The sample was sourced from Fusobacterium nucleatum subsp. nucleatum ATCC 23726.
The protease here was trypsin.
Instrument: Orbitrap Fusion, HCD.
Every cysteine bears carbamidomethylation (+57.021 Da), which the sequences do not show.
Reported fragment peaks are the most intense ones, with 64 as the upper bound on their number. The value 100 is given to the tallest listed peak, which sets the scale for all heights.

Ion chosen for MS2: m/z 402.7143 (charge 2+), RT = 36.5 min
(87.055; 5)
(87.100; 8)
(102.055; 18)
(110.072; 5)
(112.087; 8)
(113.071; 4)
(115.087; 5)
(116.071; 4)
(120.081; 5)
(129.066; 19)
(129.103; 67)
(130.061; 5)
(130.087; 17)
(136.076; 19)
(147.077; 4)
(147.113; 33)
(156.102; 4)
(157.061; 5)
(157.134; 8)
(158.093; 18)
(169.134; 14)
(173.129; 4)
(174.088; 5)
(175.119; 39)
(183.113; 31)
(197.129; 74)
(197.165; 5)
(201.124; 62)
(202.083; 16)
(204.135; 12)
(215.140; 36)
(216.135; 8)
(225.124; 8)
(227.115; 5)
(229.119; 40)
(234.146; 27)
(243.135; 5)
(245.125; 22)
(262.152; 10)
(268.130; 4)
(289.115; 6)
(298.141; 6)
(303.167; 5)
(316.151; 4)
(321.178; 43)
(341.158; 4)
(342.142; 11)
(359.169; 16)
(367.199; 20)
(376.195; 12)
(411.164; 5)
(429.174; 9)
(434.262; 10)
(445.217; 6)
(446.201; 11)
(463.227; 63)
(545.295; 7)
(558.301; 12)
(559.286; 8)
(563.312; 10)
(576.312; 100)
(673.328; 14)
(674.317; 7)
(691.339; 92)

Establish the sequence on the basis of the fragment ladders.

The 2+ precursor at m/z 402.7143 corresponds to a neutral mass of 803.414 Da.

Series: y; read from: C-terminus; start: water plus a proton (19.018):
y1 175.119: +156.101 = R
y2 262.152: +87.033 = S
y3 376.195: +114.043 = N
y4 463.227: +87.032 = S
y5 576.312: +113.085 = L/I
y6 691.339: +115.027 = D
How far from the last y ion to MH+? 113.08 = L/I

Calculated mass 803.414 Da; matched peptide IDLSNSR. Telling L from I takes more than these masses.

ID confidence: 99%
Fragment annotation:
87.055,Imm-N
112.087,Imm-R-NH3
158.093,y1-NH3
174.088,int SN-CO
175.119,y1
201.124,a2
202.083,int SN
229.119,b2
245.125,y2-NH3
262.152,y2
289.115,int SNS
298.141,int DLS-H2O
316.151,int DLS
359.169,y3-NH3
376.195,y3
445.217,y4-H2O
446.201,y4-NH3
463.227,y4
558.301,y5-H2O
559.286,y5-NH3
576.312,y5
673.328,y6-H2O
674.317,y6-NH3
691.339,y6